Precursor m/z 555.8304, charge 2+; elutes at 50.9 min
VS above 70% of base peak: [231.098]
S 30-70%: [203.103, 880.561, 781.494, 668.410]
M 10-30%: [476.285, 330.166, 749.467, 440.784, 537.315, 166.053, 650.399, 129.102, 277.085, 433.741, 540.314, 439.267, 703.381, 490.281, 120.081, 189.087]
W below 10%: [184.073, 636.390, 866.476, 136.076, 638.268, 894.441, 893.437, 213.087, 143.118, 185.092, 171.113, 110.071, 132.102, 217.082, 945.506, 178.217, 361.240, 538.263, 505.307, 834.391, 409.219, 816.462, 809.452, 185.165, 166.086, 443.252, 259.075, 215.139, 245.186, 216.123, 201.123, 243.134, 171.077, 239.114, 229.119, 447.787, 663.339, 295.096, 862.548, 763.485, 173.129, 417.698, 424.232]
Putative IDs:
1. TEVLKTHGLL - 0.99
Modified residues: none | Precursor mass error: +1.6 ppm | Intensity explained: 61% | From protein: Large ribosomal subunit protein uL13 (RPL13A, P40429) | Organism: Homo sapiens | Measured neutral mass: 1109.646 Da | Stretches of unproven order: none
Explained peaks:
immonium H	110.071
y1	132.102
internal GL-CO	143.118
internal GL	171.113
internal EV-CO	201.123
a2	203.103
b2-H2O	213.087
internal EV	229.119
b2	231.098
internal TH	239.114
y2	245.186
b3	330.166
internal THGL	409.219
internal KTHG	424.232
b8(2+)	433.741
y4	439.267
y8(2+)	440.784
b4	443.252
b9(2+)	490.281
y9(2+)	505.307
y5	540.314
y6-H2O	650.399
y6	668.410
y7-H2O	763.485
y7	781.494
b7	809.452
y8-H2O	862.548
b8	866.476
y8	880.561

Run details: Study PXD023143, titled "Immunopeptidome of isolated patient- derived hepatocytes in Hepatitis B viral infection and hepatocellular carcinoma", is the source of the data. This sample is of Homo sapiens origin. Experimental condition: extract: HLA-I bound peptides (immunoprecipitation). The peptides were analyzed without enzymatic digestion. Data were collected with HCD fragmentation on Orbitrap Fusion Lumos.